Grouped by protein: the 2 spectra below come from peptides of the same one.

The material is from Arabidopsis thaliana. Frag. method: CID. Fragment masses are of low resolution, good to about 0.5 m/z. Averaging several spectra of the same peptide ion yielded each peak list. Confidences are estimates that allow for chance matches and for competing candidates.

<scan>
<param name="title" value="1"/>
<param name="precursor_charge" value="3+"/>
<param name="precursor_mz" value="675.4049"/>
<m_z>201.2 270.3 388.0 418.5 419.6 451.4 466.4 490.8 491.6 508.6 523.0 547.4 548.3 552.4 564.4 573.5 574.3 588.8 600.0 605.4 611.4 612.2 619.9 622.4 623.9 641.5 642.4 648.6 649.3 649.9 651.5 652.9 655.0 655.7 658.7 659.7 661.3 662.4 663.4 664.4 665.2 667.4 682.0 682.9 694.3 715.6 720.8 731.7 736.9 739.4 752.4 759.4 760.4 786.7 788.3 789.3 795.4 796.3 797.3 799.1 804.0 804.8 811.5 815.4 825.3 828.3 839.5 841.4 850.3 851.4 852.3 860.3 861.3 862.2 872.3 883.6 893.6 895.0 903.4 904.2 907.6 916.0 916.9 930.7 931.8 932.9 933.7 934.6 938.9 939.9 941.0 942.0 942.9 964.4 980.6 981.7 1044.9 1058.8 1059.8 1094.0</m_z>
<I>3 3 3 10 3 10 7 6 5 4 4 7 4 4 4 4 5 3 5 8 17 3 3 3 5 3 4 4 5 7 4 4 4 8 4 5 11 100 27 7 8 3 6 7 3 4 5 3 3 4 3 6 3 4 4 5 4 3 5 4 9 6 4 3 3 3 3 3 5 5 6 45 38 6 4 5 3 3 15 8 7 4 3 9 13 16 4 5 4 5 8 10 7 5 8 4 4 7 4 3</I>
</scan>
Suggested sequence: [+304.2054]-LEDLRIPPAYTK[+304.2054]
Reliability: almost certain, 99%
Fragment annotation:
b3	662.4
b3 13C	663.4
b5	931.8
y1	451.4
b1	418.5
y11 2+	804.0
b9 2+	655.7
y6	980.6
y5	883.6
y6 13C	981.7
y2	552.4
y3	715.6
b1 13C	419.6

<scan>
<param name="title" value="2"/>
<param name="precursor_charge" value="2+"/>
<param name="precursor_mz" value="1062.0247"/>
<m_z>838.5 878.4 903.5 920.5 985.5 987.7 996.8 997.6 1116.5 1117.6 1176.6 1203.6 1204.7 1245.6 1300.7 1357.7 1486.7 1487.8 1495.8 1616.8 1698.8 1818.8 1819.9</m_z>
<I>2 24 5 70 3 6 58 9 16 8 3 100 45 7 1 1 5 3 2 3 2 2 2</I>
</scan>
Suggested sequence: [+304.2054]-C[+57.0215]YHIEPVPGEETQFI
Reliability: almost certain, 99%
Fragment annotation:
b7	1203.6
y8	920.5
b14 2+	996.8
b7 13C	1204.7
b4	878.4
y10	1116.5
y10 13C	1117.6
y11	1245.6
b10	1486.7
y8-NH3	903.5
b10 13C	1487.8
y13	1495.8
b12-H2O	1698.8
b9	1357.7
b8	1300.7

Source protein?
Ribulose bisphosphate carboxylase large chain (rbcL, O03042).

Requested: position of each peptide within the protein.
CYHIEPVPGEETQFI (84-98), LEDLRIPPAYTK (135-146).

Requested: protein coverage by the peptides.
Coverage = 27/479 residues = 6%.